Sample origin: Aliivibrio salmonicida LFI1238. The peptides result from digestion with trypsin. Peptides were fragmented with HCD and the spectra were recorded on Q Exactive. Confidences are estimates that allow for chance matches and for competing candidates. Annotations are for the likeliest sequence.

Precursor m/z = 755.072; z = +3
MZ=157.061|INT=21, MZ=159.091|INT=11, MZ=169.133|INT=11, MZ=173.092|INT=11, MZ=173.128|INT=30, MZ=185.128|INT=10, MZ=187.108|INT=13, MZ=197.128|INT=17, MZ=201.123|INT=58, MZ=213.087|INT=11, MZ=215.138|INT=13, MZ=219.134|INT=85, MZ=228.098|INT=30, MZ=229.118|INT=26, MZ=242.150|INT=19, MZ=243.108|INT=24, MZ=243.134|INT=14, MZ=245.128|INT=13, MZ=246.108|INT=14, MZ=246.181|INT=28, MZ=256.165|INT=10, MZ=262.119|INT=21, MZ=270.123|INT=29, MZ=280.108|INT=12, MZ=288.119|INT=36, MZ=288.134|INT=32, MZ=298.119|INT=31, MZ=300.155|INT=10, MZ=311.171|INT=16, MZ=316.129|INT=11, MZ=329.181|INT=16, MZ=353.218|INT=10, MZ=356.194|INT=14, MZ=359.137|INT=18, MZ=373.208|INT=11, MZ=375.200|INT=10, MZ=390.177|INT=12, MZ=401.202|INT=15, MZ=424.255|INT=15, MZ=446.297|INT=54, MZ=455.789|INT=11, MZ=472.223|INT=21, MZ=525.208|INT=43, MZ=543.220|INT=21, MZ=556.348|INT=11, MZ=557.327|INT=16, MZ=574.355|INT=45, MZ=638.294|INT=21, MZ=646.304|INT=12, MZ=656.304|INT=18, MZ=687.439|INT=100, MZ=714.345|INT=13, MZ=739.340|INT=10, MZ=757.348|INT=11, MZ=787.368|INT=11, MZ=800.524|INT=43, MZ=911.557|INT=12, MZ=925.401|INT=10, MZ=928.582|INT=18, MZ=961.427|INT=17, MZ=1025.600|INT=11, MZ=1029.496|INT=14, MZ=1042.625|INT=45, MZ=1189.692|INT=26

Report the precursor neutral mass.
2262.194 Da, where the mass equals 3 times (m/z − 1.00728).

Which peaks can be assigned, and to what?
| m/z | ion |
|---|---|
| 246.181 | y2 |
| 446.297 | y4 |
| 574.355 | y5 |
| 687.439 | y6 |
| 800.524 | y7 |
| 928.582 | y8 |
| 1042.625 | y9 |
| 1189.692 | y10 |
| 316.129 | b2 |
| 961.427 | b9 |
| 215.138 | y4-NH3 2+ |
| 556.348 | y5-H2O |
| 557.327 | y5-NH3 |
| 911.557 | y8-NH3 |
| 455.789 | y8-H2O 2+ |
| 1025.600 | y9-NH3 |
| 298.119 | b2-H2O |
| 543.220 | b5-H2O |
| 656.304 | b6-H2O |
| 757.348 | b7-H2O |
| 288.134 | a2 |
| 173.092 | int. TA |
| 173.128 | int. SL-CO |
| 201.123 | int. SL |
| 228.098 | int. SGT-H2O |
| 229.118 | int. DI |
| 242.150 | int. QL |
| 243.108 | int. NQ |
| 246.108 | int. SGT |
| 262.119 | int. FN |
| 288.119 | int. TAD |
| 300.155 | int. ADI |
| 311.171 | int. IQS-H2O |
| 329.181 | int. IQS |
| 356.194 | int. NQL |
| 373.208 | int. GTIT |
| 375.200 | int. IFN |
| 390.177 | int. FNQ |
| 401.202 | int. ITAD |
| 159.091 | imm(W) |

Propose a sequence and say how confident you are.
EWSGTITADIFNQLIQSLVK (99%)

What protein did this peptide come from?
Chaperone protein HscA homolog (hscA, B6EGX9), residues 290 to 309.